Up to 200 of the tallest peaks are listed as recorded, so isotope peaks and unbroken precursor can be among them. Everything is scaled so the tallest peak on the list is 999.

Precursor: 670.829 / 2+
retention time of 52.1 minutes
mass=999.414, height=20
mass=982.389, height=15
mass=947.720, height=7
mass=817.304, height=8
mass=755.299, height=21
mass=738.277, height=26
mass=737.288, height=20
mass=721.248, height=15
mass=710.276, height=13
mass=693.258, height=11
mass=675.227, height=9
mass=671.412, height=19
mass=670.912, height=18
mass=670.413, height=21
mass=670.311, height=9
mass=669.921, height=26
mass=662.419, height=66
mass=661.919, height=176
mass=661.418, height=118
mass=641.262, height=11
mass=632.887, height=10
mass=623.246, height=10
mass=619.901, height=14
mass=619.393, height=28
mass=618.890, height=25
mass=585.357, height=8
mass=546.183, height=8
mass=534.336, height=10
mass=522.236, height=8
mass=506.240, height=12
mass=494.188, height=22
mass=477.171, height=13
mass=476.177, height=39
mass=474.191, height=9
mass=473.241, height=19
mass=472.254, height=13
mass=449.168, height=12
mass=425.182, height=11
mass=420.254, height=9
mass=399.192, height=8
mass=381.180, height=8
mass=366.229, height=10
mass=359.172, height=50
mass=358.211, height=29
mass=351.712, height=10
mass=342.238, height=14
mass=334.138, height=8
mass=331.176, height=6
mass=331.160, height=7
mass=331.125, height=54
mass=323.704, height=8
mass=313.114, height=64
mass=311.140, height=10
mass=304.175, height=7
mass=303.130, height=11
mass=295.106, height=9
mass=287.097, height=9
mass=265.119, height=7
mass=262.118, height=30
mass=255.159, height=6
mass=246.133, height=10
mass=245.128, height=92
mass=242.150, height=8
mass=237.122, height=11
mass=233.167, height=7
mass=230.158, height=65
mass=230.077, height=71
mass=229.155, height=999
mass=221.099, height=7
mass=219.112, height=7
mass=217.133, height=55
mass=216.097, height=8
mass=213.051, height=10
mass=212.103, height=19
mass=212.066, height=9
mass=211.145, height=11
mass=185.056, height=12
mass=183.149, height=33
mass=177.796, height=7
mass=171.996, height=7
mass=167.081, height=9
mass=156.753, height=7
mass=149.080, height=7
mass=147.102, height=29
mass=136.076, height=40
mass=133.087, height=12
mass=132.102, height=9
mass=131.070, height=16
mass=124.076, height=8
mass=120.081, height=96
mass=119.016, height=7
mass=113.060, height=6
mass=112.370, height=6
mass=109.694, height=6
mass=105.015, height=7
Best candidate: DNTYFNPFIPL
Estimated probability: 99%
Next best: nothing close
Mods: none | Chemical formula: C65H89N13O18 | Peptide ends: one end was not made by the enzyme | Order taken from the database: D1-N2, P7-F8
Ion assignments: 132.102 is y1; 229.155 is y2; 342.238 is y3; 230.077 is b2; 331.125 is b3; 494.188 is b4; 641.262 is b5; 755.299 is b6; 999.414 is b8; 211.145 is y2-H2O; 212.066 is b2-H2O; 213.051 is b2-NH3; 313.114 is b3-H2O; 476.177 is b4-H2O; 623.246 is b5-H2O; 737.288 is b6-H2O; 738.277 is b6-NH3; 982.389 is b8-NH3; 303.130 is a3; 212.103 is int NP; 216.097 is int NT; 217.133 is int PF-CO; 237.122 is int TY-CO; 245.128 is int PF; 262.118 is int FN; 265.119 is int TY; 311.140 is int YF; 358.211 is int PFI; 359.172 is int FNP; 425.182 is int YFN; 472.254 is int NPFI; 506.240 is int FNPF; 522.236 is int YFNP; 120.081 is F immonium; 136.076 is Y immonium; 230.158 is y2 isotope; 246.133 is int PF isotope

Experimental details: Digestion protease: trypsin. Acquisition details: instrument Q Exactive HF, fragmentation HCD.